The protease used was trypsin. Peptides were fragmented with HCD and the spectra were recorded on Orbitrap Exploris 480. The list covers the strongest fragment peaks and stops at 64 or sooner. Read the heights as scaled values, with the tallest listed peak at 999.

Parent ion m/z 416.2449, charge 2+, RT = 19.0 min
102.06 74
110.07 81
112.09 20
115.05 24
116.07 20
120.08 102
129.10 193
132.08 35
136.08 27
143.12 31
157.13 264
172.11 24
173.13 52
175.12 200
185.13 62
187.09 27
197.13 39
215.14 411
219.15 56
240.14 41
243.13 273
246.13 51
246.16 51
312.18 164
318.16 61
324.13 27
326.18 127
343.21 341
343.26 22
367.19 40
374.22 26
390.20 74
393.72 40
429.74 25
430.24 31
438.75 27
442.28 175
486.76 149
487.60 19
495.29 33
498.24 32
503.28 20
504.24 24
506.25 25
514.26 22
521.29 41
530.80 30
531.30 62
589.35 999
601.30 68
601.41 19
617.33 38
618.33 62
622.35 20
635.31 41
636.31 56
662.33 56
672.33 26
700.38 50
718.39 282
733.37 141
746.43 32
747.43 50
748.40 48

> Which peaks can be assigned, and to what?
589.35 y5+ | 215.14 a2+ | 343.21 y3+ | 718.39 y6+ | 243.13 b2+ | 175.12 y1+ | 442.28 y4+ | 326.18 y3-NH3+ | 120.08 immonium F | 390.20 b3+ | 102.06 immonium E | 246.16 y2+ | 700.38 y6-H2O+ | 197.13 VP internal | 112.09 immonium R-NH3

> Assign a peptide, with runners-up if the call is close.
* LEFVPAR, firm

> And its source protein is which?
Valine--tRNA ligase (valS, A0A8S0XA20), residues 389 to 395.